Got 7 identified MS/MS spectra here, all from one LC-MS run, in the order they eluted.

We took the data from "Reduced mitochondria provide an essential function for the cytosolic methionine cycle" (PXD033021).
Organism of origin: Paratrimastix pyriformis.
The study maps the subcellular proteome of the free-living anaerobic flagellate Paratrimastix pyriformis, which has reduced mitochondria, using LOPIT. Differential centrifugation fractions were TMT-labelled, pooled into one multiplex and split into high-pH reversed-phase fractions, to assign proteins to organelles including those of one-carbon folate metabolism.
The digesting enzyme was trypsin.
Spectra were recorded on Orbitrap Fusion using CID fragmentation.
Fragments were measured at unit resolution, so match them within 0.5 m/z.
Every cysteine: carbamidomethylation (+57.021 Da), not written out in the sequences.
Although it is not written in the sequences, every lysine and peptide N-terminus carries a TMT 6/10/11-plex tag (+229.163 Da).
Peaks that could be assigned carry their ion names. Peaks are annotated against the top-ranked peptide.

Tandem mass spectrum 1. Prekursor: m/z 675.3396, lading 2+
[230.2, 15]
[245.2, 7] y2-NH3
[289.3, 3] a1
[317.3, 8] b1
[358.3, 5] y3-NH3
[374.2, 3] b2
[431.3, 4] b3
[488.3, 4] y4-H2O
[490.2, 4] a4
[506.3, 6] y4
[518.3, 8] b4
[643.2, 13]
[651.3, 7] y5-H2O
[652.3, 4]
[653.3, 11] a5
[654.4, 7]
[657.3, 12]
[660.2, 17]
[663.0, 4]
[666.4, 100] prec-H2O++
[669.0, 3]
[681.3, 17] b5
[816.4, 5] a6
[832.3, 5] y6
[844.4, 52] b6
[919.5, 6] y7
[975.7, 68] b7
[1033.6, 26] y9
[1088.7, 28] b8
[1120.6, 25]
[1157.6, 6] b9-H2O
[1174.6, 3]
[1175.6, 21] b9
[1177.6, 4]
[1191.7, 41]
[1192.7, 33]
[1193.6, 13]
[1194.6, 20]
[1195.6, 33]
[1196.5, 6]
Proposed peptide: SGGSYYMISR (99%)
Formula: C56[13C]4H93N14[15N]O18S
Precursor error: -0.1 ppm
Intensity explained: 62%
Backbone bonds with an ion: 9 of 9
Neutral mass: 1348.665 Da
Order taken from the database: none

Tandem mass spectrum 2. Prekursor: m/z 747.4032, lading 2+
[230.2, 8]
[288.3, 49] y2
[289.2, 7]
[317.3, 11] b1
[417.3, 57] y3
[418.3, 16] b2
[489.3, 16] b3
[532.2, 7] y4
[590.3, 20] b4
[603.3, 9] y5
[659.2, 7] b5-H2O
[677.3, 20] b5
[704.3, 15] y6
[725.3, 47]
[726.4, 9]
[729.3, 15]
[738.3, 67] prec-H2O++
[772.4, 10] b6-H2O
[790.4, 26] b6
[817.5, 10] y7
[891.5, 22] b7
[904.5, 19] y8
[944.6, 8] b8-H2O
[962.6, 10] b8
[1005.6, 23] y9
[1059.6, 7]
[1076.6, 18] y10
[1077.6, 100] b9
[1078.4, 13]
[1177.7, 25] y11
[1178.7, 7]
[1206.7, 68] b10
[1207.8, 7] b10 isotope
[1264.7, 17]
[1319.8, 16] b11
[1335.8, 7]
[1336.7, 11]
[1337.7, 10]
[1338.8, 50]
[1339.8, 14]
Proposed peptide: STATSLTADELR (99%)
Formula: C59[13C]4H109N16[15N]O24
Precursor error: -1.2 ppm
Intensity explained: 75%
Backbone bonds with an ion: 11 of 11
Protein: 6-deoxyerythronolide-B synthase EryA1 (PAPYR_2110, A0ABQ8UUU9)
Organism: Paratrimastix pyriformis
Neutral mass: 1492.792 Da
Order taken from the database: none

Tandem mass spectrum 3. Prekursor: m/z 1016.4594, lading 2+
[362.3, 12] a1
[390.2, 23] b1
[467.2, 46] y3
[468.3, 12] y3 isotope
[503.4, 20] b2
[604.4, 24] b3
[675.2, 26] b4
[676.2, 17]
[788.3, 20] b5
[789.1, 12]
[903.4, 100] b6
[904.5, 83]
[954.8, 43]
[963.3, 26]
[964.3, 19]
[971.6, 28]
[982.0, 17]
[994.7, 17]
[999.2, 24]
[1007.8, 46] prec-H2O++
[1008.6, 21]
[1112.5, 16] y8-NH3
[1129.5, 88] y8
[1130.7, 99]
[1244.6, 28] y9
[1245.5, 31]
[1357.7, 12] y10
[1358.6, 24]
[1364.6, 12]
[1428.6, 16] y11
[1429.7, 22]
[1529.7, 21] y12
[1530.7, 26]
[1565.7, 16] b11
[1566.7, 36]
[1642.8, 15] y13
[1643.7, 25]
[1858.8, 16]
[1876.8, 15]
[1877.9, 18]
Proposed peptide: CLTAIDNWCSDYER (99%)
Formula: C83[13C]4H131N22[15N]O29S2
Precursor error: +0.7 ppm
Intensity explained: 46%
Backbone bonds with an ion: 7 of 13
Protein: Glucosamine-6-phosphate deaminase 1 (PAPYR_3177, A0ABQ8USP2)
Organism: Paratrimastix pyriformis
Neutral mass: 2030.904 Da
Order taken from the database: N7-D11, Y12-R14

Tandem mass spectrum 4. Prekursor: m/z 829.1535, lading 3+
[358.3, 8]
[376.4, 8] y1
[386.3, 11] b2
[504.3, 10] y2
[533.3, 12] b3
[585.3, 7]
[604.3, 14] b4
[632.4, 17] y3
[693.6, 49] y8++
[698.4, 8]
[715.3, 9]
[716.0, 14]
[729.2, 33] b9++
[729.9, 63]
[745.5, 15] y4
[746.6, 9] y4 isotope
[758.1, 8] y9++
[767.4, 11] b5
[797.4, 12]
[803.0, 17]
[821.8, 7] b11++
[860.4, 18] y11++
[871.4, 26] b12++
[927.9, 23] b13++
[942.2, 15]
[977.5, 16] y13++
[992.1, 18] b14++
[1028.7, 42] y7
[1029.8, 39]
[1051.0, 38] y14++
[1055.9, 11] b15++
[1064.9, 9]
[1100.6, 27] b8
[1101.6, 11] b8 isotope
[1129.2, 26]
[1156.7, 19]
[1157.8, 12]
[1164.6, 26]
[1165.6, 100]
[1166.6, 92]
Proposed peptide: GVFAYGFEKPSVIQQK (99%)
Formula: C109[13C]12H188N23[15N]3O29
Precursor error: +1.5 ppm
Intensity explained: 48%
Backbone bonds with an ion: 12 of 15
Protein: RNA helicase (PAPYR_2619, A0ABQ8UPS0)
Organism: Paratrimastix pyriformis
Neutral mass: 2484.439 Da
Order taken from the database: G1-V2, G6-F7, P10-S11

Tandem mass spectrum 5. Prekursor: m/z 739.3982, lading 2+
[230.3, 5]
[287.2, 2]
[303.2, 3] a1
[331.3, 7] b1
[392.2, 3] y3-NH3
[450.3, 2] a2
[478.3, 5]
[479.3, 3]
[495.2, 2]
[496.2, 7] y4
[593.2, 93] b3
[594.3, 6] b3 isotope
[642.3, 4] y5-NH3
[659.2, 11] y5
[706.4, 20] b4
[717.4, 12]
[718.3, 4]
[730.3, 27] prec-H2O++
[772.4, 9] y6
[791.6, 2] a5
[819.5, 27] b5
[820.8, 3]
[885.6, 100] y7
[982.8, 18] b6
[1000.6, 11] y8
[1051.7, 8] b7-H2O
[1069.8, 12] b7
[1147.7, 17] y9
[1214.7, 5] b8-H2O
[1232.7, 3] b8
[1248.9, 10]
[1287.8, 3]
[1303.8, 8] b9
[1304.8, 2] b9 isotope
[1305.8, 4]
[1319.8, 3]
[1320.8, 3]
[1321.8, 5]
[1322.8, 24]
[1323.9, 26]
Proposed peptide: TFDLIYSYAR (99%)
Formula: C67[13C]4H105N14[15N]O19
Precursor error: +0.2 ppm
Intensity explained: 78%
Backbone bonds with an ion: 9 of 9
Protein: Eukaryotic translation initiation factor 3 subunit E (PAPYR_4895, A0ABQ8UM88)
Organism: Paratrimastix pyriformis
Neutral mass: 1476.782 Da
Order taken from the database: none

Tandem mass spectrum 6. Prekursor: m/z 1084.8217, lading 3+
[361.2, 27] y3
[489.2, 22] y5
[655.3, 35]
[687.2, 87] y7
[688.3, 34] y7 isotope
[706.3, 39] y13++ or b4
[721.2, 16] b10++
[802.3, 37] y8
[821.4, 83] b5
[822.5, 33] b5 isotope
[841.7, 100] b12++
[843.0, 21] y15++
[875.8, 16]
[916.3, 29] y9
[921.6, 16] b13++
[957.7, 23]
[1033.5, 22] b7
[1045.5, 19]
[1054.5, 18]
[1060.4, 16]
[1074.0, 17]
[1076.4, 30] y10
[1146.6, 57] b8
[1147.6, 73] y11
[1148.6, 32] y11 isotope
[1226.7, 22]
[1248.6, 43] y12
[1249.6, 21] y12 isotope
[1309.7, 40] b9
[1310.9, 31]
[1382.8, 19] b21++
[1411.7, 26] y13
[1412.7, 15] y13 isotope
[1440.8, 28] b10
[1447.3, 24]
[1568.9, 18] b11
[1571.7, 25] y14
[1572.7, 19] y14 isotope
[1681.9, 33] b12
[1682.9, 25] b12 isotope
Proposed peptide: DTFLDPDLYMQLCYTACNDPTGAEGR (99%)
Formula: C136[13C]4H211N34[15N]O48S3
Precursor error: +0.6 ppm
Intensity explained: 83%
Backbone bonds with an ion: 16 of 25
Protein: DNA-directed RNA polymerase subunit (PAPYR_4329, A0ABQ8UK52)
Organism: Paratrimastix pyriformis
Neutral mass: 3251.443 Da
Order taken from the database: D1-D5, P6-D7, P20-T21, G22-A23, E24-R26

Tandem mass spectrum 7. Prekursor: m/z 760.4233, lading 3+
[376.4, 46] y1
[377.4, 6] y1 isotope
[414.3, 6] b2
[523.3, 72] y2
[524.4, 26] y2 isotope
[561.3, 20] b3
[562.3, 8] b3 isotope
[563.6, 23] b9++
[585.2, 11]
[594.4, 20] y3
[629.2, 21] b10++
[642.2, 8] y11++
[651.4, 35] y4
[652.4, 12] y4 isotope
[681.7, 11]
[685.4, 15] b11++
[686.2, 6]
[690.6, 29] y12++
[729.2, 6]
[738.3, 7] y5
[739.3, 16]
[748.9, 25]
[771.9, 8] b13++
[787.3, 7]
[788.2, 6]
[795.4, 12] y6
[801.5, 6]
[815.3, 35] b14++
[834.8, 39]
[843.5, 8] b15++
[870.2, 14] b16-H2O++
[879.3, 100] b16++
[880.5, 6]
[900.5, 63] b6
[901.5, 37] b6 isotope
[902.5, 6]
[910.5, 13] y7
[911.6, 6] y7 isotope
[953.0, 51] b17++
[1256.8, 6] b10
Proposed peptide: ALFPEIPAGMLDGSGAFK (99%)
Formula: C100[13C]8H169N21[15N]2O28S
Precursor error: +1.9 ppm
Intensity explained: 83%
Backbone bonds with an ion: 13 of 17
Protein: Hydrolase (PAPYR_5102, A0ABQ8UNH1)
Organism: Paratrimastix pyriformis
Neutral mass: 2278.248 Da
Order taken from the database: A1-L2, P4-I6, A8-G9